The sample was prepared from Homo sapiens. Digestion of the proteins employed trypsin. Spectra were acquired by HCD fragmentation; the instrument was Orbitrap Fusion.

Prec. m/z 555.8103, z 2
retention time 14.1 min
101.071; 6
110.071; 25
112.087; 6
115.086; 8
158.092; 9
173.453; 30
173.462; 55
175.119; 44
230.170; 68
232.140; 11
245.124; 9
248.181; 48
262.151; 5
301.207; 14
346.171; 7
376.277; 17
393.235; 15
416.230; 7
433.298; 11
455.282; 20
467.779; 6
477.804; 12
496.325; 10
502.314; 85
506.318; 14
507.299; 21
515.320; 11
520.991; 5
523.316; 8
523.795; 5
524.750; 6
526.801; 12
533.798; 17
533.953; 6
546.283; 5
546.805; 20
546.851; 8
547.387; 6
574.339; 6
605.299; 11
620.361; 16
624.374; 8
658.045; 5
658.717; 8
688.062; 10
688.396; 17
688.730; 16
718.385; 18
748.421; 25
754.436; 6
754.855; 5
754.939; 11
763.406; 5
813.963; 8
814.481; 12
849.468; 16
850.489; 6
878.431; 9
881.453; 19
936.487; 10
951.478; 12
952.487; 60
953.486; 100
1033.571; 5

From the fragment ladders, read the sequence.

In neutral form, the 2+ precursor at m/z 555.8103 has a mass of 1109.606 Da.

With water plus a proton (19.018) as the starting point, the y ladder from the C-terminus reads:
y1 175.119: +156.101 = R
y2 262.151: +87.032 = S
y ion 605.299: +343.148 = a gap that this step does not resolve
y ion 718.385: +113.086 = L/I
What is left from the last y ion to MH+: 392.23 = Y with the terminal +229.16

From the N-terminus, the b series, with one proton (1.007) as its origin:
b1 393.235: +392.228 = Y with the terminal +229.16
b2 506.318: +113.083 = L/I
b3 620.361: +114.043 = N
b4 748.421: +128.060 = Q
b5 849.468: +101.047 = T
MH+ - H2O - last b ion: 243.13 = possibly R + S (order not shown)

Answer: the peptide is (+229.16)-YLNQTSR, with calculated mass 1109.603 Da. Note that the steps do not separate L from I.

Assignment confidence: near certain, 99%
Fragment assignments: y1 (175.119) | y2 (262.151) | y5 (605.299) | y6 (718.385) | b1 (393.235) | b2 (506.318) | b3 (620.361) | b4 (748.421) | b5 (849.468) | y1-NH3 (158.092) | y2-NH3 (245.124) | y3-NH3 (346.171) | prec-H2O^2+ (546.805) | imm(Q) (101.071) | imm(R-NH3) (112.087) | tag ion (230.170)